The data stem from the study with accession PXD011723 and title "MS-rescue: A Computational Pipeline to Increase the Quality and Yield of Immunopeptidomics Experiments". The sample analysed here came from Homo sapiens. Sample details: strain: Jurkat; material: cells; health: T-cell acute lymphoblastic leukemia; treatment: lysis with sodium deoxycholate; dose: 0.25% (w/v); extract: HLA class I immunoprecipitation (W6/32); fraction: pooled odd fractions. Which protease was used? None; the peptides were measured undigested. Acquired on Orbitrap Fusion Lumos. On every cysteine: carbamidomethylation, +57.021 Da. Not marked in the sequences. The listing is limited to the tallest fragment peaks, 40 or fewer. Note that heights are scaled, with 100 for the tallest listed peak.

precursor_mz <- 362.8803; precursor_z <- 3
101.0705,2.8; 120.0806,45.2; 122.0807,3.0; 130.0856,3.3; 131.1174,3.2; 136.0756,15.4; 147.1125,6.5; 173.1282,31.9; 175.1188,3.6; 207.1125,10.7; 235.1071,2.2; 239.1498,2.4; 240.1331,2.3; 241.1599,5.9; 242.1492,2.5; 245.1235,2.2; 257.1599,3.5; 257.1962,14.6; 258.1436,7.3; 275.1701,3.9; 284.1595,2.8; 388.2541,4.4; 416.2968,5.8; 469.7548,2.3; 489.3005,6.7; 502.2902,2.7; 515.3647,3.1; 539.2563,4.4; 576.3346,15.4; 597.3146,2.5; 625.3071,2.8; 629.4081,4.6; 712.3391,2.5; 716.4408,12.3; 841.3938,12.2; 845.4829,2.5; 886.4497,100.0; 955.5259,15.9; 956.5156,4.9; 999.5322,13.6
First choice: LQESNVRLK
Est. probability: 0.99
PTMs: none | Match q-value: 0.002 | Precursor neutral mass: 1085.619 Da | Stretches of unproven order: L1-Q2, R7-L8
Ions assigned: 955.5259 [y8-H2O], 716.4408 [y6], 147.1125 [y1], 416.2968 [y3], 956.5156 [y8-NH3], 629.4081 [y5], 130.0856 [y1-NH3], 515.3647 [y4], 101.0705 [imm(Q)], 242.1492 [b2], 845.4829 [y7]